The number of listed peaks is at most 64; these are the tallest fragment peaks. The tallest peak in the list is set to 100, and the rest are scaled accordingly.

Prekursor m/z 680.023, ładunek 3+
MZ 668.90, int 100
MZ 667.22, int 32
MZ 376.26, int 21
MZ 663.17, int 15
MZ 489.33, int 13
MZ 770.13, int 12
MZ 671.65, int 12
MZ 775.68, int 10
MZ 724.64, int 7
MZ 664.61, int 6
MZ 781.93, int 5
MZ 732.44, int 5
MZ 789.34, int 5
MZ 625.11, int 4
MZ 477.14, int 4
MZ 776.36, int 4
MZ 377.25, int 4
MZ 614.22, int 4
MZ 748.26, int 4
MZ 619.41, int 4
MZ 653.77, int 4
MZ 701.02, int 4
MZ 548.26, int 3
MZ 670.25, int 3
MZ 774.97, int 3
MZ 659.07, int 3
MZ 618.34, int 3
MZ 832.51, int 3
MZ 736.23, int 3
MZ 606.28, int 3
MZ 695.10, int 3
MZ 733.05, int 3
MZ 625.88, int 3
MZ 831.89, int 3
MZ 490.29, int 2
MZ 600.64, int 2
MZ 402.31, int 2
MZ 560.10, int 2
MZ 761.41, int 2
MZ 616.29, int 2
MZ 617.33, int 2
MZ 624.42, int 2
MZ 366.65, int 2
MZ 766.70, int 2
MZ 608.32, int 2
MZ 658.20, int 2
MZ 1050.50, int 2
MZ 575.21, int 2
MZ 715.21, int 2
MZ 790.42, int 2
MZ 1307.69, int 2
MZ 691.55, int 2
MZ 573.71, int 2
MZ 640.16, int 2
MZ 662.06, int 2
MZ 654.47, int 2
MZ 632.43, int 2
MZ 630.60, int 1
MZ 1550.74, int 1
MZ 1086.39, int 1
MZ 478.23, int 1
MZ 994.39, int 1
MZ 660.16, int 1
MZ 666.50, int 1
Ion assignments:
ion	m/z
y1	376.26
y2	489.33
y5^2+	402.31
b8	789.34
b12^2+	653.77
b14^2+	775.68
b15^2+	831.89
y1 isotope	377.25
y2 isotope	490.29
b8 isotope	790.42
Proposed sequence: VEGAFATIMEWANEIK[TMT6plex]
Certainty: 90%
PTMs: a TMT 6/10/11-plex tag on K16
Calculated monoisotopic mass: 2037.0444 Da
Explained intensity: 18%
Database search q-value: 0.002
Protein: Pyruvate, phosphate dikinase (PPDK, A0SNX6)
Protein positions: 512-527
Species: Paratrimastix pyriformis
Observed mass: 2037.047 Da

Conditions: Organism: Paratrimastix pyriformis. Proteins were digested with trypsin. The instrument in this experiment was Orbitrap Fusion; ions were fragmented by CID. Low-resolution MS/MS; allow 0.5 m/z on fragment masses.